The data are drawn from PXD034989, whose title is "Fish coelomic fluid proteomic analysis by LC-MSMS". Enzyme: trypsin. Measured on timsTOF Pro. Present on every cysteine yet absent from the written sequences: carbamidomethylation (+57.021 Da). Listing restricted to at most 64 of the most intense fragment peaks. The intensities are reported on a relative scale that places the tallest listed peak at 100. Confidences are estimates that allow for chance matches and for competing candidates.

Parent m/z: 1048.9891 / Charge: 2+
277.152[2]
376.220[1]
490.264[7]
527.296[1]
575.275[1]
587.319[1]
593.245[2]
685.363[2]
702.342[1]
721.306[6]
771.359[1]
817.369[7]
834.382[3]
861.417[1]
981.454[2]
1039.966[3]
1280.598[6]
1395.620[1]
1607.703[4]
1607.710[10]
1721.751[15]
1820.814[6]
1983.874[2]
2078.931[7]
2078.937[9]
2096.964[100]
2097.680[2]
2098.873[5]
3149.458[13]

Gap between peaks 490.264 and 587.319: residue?
That is a gap of 97.055, so it matches proline (P) (residue mass 97.053).

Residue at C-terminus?
Arginine [R].

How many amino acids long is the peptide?
Residues: 18.

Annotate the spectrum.
593.245 is y5, 721.306 is y6, 834.382 is y7, 981.454 is y8, 1280.598 is y11, 1395.620 is y12, 1607.710 is y14, 1721.751 is y15, 1820.814 is y16, 1983.874 is y17, 277.152 is b2, 376.220 is b3, 490.264 is b4, 587.319 is b5, 702.342 is b6, 817.369 is b7, 1039.966 is prec-H2O^2, 2096.964 is prec

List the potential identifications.
IYVNPDDPTTFIQCSNGR
Reliability: high, 99%
Could also be: nothing close

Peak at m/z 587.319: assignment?
Peak at m/z 587.319, assigned b5: the first 5 residues (IYVNP), charge 1+.